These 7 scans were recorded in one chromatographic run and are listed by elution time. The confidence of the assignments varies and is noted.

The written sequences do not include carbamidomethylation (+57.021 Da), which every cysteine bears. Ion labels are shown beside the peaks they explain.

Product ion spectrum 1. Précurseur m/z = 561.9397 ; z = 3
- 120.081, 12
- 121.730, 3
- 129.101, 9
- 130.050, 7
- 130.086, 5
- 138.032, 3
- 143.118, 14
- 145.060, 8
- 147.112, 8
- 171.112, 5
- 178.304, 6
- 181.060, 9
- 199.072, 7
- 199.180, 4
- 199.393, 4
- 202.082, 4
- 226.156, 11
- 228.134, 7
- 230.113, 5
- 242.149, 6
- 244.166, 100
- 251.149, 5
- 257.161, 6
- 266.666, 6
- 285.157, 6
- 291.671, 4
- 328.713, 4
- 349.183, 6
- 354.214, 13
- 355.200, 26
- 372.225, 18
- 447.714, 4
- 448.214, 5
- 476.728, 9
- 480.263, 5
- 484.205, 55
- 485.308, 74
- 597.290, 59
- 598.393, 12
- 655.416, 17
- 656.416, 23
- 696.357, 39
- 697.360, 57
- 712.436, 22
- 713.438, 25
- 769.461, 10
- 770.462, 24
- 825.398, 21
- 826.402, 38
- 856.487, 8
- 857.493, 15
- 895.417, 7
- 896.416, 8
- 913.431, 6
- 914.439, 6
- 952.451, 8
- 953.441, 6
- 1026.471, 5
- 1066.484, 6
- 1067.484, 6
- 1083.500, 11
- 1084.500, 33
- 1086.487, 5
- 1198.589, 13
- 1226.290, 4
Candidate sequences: no peptide assigned

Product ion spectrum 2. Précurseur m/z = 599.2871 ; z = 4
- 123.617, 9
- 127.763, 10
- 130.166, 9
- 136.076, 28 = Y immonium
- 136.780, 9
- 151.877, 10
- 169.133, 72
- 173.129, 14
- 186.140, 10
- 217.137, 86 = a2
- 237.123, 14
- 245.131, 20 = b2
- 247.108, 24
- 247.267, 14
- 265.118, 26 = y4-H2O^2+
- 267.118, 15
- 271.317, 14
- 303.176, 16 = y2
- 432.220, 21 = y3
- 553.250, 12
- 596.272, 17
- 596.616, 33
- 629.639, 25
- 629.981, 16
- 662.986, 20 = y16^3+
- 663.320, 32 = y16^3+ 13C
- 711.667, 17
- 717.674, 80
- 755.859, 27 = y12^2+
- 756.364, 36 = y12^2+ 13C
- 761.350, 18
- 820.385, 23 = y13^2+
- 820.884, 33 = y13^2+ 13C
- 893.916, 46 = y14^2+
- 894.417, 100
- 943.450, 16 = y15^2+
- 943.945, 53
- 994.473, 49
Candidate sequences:
1. IMYTVFEHTFHVREGDEQR (confidence 90%)
Mass error: -1.2 ppm; Intensity explained: 40%; Bonds covered: 8 of 18; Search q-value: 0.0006

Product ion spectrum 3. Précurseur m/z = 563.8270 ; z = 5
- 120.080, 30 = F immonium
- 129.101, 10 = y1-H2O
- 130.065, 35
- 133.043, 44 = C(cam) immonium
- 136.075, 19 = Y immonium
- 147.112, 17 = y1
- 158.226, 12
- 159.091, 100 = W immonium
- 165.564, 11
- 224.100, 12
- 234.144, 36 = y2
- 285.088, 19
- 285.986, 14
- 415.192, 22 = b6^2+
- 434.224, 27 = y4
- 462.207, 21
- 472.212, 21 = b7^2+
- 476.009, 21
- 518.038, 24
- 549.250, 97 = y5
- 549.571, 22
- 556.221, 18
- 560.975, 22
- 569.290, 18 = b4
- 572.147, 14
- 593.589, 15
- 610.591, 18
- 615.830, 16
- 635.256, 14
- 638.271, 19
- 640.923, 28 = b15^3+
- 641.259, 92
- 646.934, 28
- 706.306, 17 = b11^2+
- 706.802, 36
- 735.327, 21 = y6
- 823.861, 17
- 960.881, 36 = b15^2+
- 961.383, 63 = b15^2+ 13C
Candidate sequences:
1. FRQHMENEMAHYACDCWDAESK (confidence 90%)
Mass error: -2.0 ppm; Intensity explained: 55%; Bonds covered: 10 of 21; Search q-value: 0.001

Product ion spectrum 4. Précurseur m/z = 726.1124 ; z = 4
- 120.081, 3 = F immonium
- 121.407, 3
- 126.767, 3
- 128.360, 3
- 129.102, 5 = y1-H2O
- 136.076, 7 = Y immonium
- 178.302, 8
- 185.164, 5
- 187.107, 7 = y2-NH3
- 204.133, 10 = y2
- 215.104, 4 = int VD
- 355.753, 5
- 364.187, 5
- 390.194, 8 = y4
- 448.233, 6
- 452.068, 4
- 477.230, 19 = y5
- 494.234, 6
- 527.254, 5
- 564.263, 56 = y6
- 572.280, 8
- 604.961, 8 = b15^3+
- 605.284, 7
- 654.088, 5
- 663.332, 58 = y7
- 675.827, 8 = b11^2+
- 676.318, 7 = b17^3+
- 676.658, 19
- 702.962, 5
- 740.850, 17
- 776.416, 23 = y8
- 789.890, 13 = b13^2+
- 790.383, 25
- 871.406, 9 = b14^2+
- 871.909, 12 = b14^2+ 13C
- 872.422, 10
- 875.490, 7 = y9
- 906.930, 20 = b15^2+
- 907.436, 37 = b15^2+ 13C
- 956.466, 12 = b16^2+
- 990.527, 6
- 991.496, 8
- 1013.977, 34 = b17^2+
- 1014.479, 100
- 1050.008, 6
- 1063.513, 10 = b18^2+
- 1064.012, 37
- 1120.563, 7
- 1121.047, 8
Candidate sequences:
1. KDHEKAEFEVHEVYAVDVLVSSGEGK (confidence 90%)
Mass error: +0.4 ppm; Intensity explained: 54%; Bonds covered: 12 of 25; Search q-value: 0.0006

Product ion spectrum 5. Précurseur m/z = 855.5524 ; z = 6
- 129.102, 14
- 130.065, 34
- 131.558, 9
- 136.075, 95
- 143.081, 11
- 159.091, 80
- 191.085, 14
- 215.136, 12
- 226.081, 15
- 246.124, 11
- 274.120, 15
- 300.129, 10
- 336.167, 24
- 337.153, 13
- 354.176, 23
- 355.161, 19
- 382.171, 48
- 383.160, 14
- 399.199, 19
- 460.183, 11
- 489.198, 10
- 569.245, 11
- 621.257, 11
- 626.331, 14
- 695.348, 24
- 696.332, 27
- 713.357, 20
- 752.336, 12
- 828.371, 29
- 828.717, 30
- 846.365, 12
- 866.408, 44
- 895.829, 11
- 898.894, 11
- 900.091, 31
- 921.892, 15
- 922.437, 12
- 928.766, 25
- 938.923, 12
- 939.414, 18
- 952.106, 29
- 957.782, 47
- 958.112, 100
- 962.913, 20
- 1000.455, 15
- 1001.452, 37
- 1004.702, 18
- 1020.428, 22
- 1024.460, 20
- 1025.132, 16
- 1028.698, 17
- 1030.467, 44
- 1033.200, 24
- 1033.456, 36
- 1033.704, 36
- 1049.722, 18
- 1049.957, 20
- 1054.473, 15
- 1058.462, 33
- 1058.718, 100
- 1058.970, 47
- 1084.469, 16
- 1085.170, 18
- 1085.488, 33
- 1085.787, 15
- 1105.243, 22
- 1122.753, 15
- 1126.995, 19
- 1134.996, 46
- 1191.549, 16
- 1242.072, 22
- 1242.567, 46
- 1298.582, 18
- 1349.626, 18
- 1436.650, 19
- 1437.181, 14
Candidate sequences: none found

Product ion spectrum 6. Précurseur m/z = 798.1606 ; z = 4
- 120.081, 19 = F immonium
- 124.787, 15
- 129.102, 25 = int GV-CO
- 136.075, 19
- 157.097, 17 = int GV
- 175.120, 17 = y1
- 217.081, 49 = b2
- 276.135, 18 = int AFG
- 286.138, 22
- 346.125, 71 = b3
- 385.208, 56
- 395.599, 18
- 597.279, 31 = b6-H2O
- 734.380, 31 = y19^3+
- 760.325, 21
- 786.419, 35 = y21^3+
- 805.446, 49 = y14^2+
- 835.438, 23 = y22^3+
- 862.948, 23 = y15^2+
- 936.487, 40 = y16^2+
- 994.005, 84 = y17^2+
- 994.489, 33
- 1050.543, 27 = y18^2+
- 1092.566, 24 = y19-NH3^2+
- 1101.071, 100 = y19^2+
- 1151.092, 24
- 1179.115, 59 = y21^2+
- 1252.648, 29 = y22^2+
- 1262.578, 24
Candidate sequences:
1. TDEIGVAFGVTIDFDTVNKTPHTATLRDR (confidence 90%)
Mass error: +1.0 ppm; Intensity explained: 77%; Bonds covered: 11 of 28; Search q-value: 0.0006

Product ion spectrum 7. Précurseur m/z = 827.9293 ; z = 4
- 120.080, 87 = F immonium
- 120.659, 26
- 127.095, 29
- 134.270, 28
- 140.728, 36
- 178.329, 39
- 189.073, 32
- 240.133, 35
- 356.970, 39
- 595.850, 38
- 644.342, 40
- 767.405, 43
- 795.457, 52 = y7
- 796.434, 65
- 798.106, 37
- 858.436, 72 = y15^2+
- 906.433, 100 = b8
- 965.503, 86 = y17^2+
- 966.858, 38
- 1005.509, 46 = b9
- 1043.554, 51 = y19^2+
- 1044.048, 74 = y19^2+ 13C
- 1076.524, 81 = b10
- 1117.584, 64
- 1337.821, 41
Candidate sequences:
1. YARTDEIGVAFGVTIDFDTVNKTPHTATLR (confidence 60%)
2. anything else (confidence 40%)

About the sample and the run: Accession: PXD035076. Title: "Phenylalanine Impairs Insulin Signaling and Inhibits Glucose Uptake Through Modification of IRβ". Sampled organism(s): Homo sapiens. The study asks whether phenylalanine impairs insulin signalling by modifying the insulin receptor. FLAG-tagged insulin receptor was expressed in HepG2 cells grown without or with methyl-phenylalanine, immunoprecipitated and analysed by LC-MS/MS to detect phenylalanylation of lysine 1057/1079 of the receptor beta chain. Recorded for this sample: strain: HepG2; material: cells; genotype: ectopic expression of FLAG-tagged insulin receptor; extract: anti-FLAG immunoprecipitate of insulin receptor, on-bead trypsin digest. Digestion: trypsin. Instrument: Orbitrap Fusion Lumos; fragmentation: HCD.